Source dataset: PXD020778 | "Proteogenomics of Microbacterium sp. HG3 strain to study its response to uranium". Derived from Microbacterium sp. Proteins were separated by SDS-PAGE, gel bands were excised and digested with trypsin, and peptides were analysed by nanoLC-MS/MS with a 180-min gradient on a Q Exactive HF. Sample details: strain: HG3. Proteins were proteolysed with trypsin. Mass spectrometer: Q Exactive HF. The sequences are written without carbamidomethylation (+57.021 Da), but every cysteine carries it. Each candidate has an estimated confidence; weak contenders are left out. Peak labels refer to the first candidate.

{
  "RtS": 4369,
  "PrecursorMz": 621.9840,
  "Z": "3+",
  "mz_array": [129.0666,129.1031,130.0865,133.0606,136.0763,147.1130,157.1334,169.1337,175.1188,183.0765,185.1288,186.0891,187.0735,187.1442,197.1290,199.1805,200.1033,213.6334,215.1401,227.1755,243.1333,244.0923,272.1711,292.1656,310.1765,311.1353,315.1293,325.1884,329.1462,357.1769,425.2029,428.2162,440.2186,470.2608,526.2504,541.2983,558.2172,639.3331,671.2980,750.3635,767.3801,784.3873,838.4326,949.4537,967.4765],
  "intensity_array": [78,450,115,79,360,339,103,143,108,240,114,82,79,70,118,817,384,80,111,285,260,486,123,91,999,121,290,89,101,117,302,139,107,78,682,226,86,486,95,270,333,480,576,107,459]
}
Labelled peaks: 147.1130 = y1, 310.1765 = y2, 425.2029 = y3, 526.2504 = y4, 639.3331 = y5, 838.4326 = y7, 967.4765 = y8, 227.1755 = b2, 470.2608 = b4, 541.2983 = b5, 784.3873 = b7, 129.1031 = y1-H2O, 130.0865 = y1-NH3, 292.1656 = y2-H2O, 750.3635 = y6-NH3, 199.1805 = a2, 186.0891 = internal AN, 187.1442 = internal IT-CO, 197.1290 = internal IT-H2O, 200.1033 = internal QA, 215.1401 = internal IT, 243.1333 = internal EL, 244.0923 = internal DQ, 311.1353 = internal EAQ-H2O, 315.1293 = internal DQA, 329.1462 = internal EAQ, 357.1769 = internal IDQ, 428.2162 = internal IDQA, 136.0763 = immonium Y
Match: IIDQANELEAQITDYK (confident)
Molecular formula: C81H130N20O30
Monoisotopic mass: 1862.9262 Da
Matched intensity: 83%
Bond coverage: 11 of 15
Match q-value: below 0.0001
Protein: DNA gyrase subunit A (gyrA, A0ACD4B600)
Location: 451-466